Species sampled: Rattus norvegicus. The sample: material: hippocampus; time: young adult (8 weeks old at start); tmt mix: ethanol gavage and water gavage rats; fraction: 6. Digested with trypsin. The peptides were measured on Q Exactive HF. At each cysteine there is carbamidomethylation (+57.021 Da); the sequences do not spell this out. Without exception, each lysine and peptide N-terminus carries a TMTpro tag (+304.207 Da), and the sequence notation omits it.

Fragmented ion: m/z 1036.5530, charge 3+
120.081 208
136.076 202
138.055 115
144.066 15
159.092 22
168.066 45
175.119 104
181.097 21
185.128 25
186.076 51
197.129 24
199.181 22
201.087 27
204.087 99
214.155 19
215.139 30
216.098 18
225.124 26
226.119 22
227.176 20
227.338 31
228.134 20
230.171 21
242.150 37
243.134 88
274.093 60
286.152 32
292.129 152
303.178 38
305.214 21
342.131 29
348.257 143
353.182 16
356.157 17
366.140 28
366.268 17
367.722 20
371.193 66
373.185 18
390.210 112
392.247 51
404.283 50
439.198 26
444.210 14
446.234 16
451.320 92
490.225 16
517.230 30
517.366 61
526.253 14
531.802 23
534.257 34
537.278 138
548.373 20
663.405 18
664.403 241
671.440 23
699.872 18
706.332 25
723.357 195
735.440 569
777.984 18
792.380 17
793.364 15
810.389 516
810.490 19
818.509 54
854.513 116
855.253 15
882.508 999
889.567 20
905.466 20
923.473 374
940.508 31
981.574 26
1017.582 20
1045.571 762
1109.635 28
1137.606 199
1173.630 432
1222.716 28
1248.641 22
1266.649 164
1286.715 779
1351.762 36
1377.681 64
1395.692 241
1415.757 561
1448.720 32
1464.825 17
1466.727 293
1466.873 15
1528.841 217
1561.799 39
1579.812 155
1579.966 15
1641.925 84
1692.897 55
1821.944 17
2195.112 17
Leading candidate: VLM(+15.99)AFYQLEILAEETILSWFSQR (confidence 0.99)
Mods: oxidation on M3
Theoretical neutral mass: 3106.6374 Da
Share of listed intensity explained: 88%
Cleavages seen: 21 of 22
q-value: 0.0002
Source protein: Translation initiation factor eIF2B subunit epsilon (Eif2b5, Q64350)
Residues: 661-683
Taxon: Rattus norvegicus
Fragment assignments: 120.081 [imm. F]; 136.076 [imm. Y]; 159.092 [imm. W]; 175.119 [y1]; 185.128 [internal-LA]; 197.129 [internal-TI-H2O]; 199.181 [internal-IL-CO]; 201.087 [internal-AE]; 214.155 [internal-QL-CO]; 215.139 [internal-TI]; 216.098 [internal-SQ]; 225.124 [internal-LE-H2O]; 227.176 [internal-IL]; 242.150 [internal-QL]; 243.134 [internal-LE]; 286.152 [y2-NH3]; 292.129 [internal-YQ]; 303.178 [y2]; 305.214 [intact tag]; 353.182 [internal-QLE-H2O]; 371.193 [internal-QLE]; 373.185 [y3-NH3]; 390.210 [y3]; 404.283 [b1]; 439.198 [internal-FYQ]; 517.366 [b2]; 534.257 [internal-YQLE]; 537.278 [y4]; 664.403 [b3]; 671.440 [b4-CH4SO]; 706.332 [y5-NH3]; 723.357 [y5]; 735.440 [b4]; 792.380 [y6-H2O]; 793.364 [y6-NH3]; 810.389 [y6]; 818.509 [b5-CH4SO]; 854.513 [a5]; 882.508 [b5]; 905.466 [y7-H2O]; 923.473 [y7]; 981.574 [b6-CH4SO]; 1017.582 [a6]; 1045.571 [b6]; 1109.635 [b7-CH4SO]; 1137.606 [y9]; 1173.630 [b7]; 1222.716 [b8-CH4SO]; 1248.641 [y10-H2O]; 1266.649 [y10]; 1286.715 [b8]; 1351.762 [b9-CH4SO]; 1377.681 [y11-H2O]; 1395.692 [y11]; 1415.757 [b9]; 1448.720 [y12-H2O]; 1466.727 [y12]; 1528.841 [b10]; 1561.799 [y13-H2O]; 1579.812 [y13]; 1641.925 [b11]; 1692.897 [y14]; 1821.944 [y15]